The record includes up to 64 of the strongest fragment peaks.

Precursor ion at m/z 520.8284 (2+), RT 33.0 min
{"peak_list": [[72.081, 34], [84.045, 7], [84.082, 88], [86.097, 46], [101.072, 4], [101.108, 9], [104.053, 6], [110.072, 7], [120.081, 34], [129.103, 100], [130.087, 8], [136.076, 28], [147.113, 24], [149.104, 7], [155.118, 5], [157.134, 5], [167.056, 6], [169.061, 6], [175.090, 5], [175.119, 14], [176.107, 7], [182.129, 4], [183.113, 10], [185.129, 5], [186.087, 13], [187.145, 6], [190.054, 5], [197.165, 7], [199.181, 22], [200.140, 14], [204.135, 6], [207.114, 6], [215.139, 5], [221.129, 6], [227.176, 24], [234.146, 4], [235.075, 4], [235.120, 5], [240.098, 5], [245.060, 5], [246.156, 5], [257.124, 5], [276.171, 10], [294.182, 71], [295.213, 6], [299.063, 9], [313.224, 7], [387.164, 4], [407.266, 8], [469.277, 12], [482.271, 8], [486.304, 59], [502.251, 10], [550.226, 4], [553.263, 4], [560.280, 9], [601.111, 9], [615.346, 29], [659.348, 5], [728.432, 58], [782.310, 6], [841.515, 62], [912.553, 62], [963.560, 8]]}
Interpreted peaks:
84.045,immonium E-H2O
84.082,immonium K-NH3
86.097,immonium L/I
101.108,a1
175.119,y1
182.129,b2-H2O
183.113,b2-NH3
200.140,b2
295.213,b3-H2O
313.224,b3
469.277,y4-NH3
486.304,y4
615.346,y5
728.432,y6
841.515,y7
912.553,y8
ID: KAILEPLTR 99%
PTMs: none | Chemical formula: C47H85N13O13 | Calculated monoisotopic mass: 1039.6390 Da | Cleavages seen: 6 of 8 | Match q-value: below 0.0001 | From protein: Beta-galactosidase (lacZ, A0A0B7GXG2) | Location: 563-571 | Observed mass: 1039.642 Da | Residues whose order the peaks leave open: P6-T8

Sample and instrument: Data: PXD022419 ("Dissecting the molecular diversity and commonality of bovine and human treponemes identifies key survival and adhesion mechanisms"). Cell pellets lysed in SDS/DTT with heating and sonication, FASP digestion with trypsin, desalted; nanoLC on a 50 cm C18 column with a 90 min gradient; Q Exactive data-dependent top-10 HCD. The sample: organism: Treponema phagedenis; material: cell pellet. The protein sample was treated with trypsin for digestion. The peptides were measured on Q Exactive.